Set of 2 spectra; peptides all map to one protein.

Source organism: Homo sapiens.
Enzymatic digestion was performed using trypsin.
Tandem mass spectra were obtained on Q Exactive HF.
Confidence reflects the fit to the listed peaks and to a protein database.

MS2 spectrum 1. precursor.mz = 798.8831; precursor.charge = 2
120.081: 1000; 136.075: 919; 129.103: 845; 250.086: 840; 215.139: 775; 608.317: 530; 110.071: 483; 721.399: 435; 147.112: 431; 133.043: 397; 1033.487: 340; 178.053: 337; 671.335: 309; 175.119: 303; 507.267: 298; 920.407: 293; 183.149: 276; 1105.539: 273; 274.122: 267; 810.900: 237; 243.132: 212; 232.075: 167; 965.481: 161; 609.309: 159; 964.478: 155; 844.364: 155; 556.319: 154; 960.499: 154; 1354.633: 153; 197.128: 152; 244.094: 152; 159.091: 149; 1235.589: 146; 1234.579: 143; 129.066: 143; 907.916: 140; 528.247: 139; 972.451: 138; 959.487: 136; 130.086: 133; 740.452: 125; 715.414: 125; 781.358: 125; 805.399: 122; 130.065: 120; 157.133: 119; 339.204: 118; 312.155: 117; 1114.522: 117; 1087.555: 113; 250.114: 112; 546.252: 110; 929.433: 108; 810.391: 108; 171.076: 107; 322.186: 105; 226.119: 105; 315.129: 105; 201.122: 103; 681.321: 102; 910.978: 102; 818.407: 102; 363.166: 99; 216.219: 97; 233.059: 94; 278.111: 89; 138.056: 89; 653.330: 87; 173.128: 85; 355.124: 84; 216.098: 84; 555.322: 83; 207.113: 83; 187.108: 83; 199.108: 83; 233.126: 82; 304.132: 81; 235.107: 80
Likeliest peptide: ELSSFIDKGQELC(+57.02)A [very high, 99%]
Fragment annotation: 120.08: imm F, 250.09: y2, 215.14: a2, 133.04: imm C(cam), 1033.49: y9, 920.41: y8, 1105.54: b10, 243.13: b2, 232.08: y2-H2O, 1354.63: y12, 1235.59: b11 iso1, 1234.58: b11, 959.49: b9-H2O, 312.16: b3-H2O, 1087.56: b10-H2O, 546.25: b5-H2O, 315.13: int. GQE, 363.17: y3

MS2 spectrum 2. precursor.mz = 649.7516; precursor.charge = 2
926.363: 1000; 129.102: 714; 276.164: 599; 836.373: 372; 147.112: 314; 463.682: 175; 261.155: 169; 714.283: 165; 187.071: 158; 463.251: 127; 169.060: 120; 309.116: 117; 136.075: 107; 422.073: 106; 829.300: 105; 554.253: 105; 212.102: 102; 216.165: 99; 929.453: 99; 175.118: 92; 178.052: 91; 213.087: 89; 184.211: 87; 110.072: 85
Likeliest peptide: EGADPDC(+57.02)YDTR [very high, 99%]
Fragment annotation: 926.36: y7, 276.16: y2, 463.68: y7^2, 714.28: y5, 187.07: b2, 169.06: b2-H2O, 136.08: imm Y, 829.30: y6, 554.25: y4, 175.12: y1, 213.09: int. DP

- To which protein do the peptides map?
  Vitamin D-binding protein (GC, P02774).

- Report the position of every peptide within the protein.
  EGADPDCYDTR (77-87), ELSSFIDKGQELCA (395-408).

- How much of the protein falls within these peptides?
  They cover 25 of 474 residues (5%).